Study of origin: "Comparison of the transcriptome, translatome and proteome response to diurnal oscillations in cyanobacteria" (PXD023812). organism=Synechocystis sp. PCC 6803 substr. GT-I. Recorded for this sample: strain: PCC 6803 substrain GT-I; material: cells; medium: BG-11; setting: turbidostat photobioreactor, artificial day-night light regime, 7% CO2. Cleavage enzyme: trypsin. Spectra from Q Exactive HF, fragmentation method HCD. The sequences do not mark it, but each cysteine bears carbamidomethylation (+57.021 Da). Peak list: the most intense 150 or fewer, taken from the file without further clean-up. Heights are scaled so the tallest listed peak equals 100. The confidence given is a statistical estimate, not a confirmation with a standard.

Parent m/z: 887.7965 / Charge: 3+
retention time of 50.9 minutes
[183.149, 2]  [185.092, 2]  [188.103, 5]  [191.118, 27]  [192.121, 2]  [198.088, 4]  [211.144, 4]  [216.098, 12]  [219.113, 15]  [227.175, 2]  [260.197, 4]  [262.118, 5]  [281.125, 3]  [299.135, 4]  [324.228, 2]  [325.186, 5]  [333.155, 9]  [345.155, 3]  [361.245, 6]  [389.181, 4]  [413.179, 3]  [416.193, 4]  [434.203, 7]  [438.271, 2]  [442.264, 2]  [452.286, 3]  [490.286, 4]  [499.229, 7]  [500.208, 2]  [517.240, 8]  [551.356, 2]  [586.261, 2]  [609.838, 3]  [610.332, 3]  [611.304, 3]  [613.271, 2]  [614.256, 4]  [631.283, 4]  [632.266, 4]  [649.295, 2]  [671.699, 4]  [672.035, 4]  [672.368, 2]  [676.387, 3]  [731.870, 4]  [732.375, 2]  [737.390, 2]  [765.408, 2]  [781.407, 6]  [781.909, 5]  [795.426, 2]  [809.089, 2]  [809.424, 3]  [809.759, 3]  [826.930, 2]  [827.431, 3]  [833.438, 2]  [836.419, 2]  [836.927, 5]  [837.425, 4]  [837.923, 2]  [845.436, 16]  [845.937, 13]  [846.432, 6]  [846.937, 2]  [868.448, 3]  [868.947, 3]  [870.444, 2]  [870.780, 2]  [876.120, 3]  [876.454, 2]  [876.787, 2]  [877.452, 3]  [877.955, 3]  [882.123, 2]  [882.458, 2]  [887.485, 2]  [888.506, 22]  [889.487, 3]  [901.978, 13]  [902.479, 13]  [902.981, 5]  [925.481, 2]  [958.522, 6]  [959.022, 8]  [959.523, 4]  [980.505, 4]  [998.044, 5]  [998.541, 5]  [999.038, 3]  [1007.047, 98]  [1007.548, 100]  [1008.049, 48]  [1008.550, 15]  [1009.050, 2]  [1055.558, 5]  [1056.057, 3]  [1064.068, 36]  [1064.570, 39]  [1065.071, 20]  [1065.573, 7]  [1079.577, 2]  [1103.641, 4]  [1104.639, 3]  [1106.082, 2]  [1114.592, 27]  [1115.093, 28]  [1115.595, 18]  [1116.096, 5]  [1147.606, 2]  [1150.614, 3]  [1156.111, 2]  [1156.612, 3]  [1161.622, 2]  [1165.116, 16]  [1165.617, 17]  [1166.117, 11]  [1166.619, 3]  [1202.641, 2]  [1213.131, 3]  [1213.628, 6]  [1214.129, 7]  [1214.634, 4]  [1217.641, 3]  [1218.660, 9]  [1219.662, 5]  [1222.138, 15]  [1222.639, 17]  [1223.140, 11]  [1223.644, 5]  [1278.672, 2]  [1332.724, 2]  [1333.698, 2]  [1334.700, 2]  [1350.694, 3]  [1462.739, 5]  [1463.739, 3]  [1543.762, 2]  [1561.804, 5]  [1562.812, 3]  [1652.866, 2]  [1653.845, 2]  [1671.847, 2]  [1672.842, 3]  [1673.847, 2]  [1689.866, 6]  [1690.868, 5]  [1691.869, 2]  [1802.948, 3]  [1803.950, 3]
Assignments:
ion	m/z
internal PL-CO	183.149
internal NT-CO	188.103
a2	191.118
a2+i	192.121
internal NT-H2O	198.088
internal PL	211.144
internal NT	216.098
b2	219.113
internal LI	227.175
y2	260.197
internal FN	262.118
internal PLI	324.228
internal NPL	325.186
b3	333.155
y3	361.245
b4-H2O	416.193
b4	434.203
internal NPLI	438.271
internal PLIQ	452.286
y4	490.286
b5-H2O	517.240
internal PLIQV	551.356
y11^2	609.838
b6-H2O	631.283
b6-NH3	632.266
b6	649.295
y6	676.387
y13^2	731.870
y13^2+i	732.375
y14^2	781.407
y14^2+i	781.909
y15-NH3^2	836.927
y15-NH3^2+i	837.425
y15-NH3^2+2i	837.923
y15^2	845.436
y15^2+i	845.937
y15^2+2i	846.432
y15^2+3i	846.937
p-NH3^3	882.123
p-NH3^3+i	882.458
y16^2	901.978
y16^2+i	902.479
y16^2+2i	902.981
y17^2	958.522
y17^2+i	959.022
y17^2+2i	959.523
y18-H2O^2	998.044
y18-H2O^2+i	998.541
y18-H2O^2+2i	999.038
y18^2	1007.047
y18^2+i	1007.548
y18^2+2i	1008.049
y18^2+3i	1008.550
y19-NH3^2	1055.558
y19-NH3^2+i	1056.057
y19^2	1064.068
y19^2+i	1064.570
y19^2+2i	1065.071
y19^2+3i	1065.573
y10	1103.641
y10+i	1104.639
y20-NH3^2	1106.082
y20^2	1114.592
y20^2+i	1115.093
y20^2+2i	1115.595
y20^2+3i	1116.096
y21-H2O^2	1156.111
y21-H2O^2+i	1156.612
y21^2	1165.116
y21^2+i	1165.617
y21^2+2i	1166.117
y21^2+3i	1166.619
y22-H2O^2	1213.131
y22-NH3^2	1213.628
y22-NH3^2+i	1214.129
y22-NH3^2+2i	1214.634
y11	1218.660
y11+i	1219.662
y22^2	1222.138
y22^2+i	1222.639
y22^2+2i	1223.140
y22^2+3i	1223.644
y12	1333.698
y12+i	1334.700
y13	1462.739
y13+i	1463.739
y14	1561.804
y14+i	1562.812
y15-H2O	1671.847
y15-NH3	1672.842
y15-NH3+i	1673.847
y15	1689.866
y15+i	1690.868
y15+2i	1691.869
y16	1802.948
y16+i	1803.950
Rank 1: AFNTTNPLIQVEDDRTGLSVETLK
ID confidence: confident, 99%
Modified residues: none; Error: +0.7 ppm; Matched intensity: 85%; Protein match: Glycogen phosphorylase (glgP, P73511); Protein's organism: Synechocystis sp.; Measured neutral mass: 2660.368 Da; Peptide ends: one end was not made by the enzyme; Order taken from the database: A1-F2, R15-L18, S19-V20, L23-K24